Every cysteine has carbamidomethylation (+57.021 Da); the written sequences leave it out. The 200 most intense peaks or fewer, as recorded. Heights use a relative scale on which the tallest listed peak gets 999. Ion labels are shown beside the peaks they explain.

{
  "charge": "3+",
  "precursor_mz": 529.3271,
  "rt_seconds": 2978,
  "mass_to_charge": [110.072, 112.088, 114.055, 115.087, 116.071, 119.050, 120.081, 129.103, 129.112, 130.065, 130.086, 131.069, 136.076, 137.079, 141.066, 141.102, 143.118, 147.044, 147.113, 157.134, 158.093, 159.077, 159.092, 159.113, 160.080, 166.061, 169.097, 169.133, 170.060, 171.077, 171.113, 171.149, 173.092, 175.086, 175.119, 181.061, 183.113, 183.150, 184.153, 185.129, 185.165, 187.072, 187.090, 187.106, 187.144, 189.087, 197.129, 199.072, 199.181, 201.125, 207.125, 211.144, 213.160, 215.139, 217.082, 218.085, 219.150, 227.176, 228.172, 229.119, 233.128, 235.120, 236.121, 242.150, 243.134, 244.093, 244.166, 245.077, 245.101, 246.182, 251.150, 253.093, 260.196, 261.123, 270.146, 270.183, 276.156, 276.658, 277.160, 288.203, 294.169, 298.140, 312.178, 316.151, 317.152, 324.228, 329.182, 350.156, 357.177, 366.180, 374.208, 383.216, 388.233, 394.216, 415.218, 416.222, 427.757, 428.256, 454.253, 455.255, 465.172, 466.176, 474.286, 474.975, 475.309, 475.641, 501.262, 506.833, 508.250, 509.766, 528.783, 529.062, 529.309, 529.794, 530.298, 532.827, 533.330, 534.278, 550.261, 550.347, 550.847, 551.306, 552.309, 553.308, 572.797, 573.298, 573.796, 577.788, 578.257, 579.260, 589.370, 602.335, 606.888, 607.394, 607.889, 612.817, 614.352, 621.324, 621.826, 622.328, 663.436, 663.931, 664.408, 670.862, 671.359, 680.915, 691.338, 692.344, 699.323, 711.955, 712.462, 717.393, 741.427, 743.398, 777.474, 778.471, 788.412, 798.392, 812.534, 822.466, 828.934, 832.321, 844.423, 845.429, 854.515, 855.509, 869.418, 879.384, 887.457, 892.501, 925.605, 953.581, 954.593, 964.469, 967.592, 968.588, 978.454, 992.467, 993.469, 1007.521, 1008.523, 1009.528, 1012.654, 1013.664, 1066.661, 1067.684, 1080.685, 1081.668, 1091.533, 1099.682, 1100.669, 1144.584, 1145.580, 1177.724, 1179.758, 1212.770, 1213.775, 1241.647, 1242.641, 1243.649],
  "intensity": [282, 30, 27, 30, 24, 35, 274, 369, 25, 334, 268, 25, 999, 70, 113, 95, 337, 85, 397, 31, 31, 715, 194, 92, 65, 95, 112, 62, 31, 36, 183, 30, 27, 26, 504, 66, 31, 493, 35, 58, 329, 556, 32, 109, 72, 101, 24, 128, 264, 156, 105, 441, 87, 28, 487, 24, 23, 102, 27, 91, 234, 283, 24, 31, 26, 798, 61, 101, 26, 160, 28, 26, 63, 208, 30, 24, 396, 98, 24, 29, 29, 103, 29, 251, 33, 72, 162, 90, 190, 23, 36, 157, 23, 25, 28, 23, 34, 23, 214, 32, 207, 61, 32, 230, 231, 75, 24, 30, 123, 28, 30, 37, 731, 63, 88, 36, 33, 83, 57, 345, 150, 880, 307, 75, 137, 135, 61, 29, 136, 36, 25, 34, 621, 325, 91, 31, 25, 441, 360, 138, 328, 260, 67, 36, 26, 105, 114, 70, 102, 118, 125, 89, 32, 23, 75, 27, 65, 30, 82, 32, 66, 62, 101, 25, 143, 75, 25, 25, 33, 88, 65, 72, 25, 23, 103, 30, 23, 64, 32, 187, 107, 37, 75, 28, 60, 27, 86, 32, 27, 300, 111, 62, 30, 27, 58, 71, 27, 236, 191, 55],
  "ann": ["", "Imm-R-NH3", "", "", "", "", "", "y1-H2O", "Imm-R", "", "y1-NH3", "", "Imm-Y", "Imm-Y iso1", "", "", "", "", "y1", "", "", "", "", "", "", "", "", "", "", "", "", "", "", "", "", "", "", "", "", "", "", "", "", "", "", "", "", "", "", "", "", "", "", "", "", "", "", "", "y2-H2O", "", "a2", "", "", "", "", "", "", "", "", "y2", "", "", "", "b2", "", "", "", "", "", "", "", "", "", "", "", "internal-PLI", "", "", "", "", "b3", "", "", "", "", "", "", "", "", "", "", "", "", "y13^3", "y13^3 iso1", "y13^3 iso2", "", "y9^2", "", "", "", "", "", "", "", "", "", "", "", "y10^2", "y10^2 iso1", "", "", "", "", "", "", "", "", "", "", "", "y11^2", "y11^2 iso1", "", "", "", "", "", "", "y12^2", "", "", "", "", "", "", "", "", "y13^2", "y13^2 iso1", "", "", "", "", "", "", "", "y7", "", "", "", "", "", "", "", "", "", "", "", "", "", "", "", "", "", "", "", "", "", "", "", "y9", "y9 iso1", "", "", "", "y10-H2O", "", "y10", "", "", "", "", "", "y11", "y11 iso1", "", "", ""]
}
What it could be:
- YPLISSLSRPIIVK - secure
Modified residues: none; Calculated mass: 1584.9603 Da; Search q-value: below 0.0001; Protein's organism: Frankia alni; Observed mass: 1584.959 Da; Stretches of unproven order: S6-L7, S8-I12

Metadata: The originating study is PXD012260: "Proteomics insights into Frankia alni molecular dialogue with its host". The sample under study is from Frankia alni ACN14a. Conditions of this sample: strain: ACN14a. Proteolysis: trypsin. Measured on Q Exactive.